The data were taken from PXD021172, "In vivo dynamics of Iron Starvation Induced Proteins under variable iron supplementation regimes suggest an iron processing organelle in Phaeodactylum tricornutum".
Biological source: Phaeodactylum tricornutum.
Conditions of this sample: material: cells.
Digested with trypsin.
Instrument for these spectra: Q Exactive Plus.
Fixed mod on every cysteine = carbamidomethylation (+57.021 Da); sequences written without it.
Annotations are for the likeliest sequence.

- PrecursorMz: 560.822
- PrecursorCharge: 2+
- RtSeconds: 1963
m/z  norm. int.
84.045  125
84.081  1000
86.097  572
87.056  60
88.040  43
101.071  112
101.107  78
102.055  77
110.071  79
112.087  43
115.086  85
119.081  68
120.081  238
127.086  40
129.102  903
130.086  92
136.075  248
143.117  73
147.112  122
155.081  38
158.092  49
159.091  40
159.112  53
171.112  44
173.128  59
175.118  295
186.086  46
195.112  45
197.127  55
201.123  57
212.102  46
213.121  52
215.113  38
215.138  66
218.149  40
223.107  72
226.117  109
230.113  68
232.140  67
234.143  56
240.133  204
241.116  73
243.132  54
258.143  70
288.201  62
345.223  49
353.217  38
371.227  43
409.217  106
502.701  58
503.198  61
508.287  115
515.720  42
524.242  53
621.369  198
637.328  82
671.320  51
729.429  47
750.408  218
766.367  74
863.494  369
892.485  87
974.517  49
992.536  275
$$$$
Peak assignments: {"84.045": "immonium E-H2O", "84.081": "immonium K-NH3", "86.097": "immonium L/I", "101.107": "a1", "102.055": "immonium E", "112.087": "immonium R-NH3", "136.075": "immonium Y", "158.092": "y1-NH3", "175.118": "y1", "215.113": "y2-NH3", "232.140": "y2", "240.133": "b2-H2O", "241.116": "b2-NH3", "258.143": "b2", "345.223": "y3", "353.217": "b3-H2O", "371.227": "b3", "508.287": "y4", "621.369": "y5", "750.408": "y6", "863.494": "y7", "974.517": "y8-H2O", "992.536": "y8"}
Suggested sequence: KEIELYIGR
Chance of being right: 0.99
Could also be: none
Calculated mass: 1119.6288 Da
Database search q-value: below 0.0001
Protein match: ATP-dependent clp protease ATP-binding subunit (clpC, A0A6B9XNB8)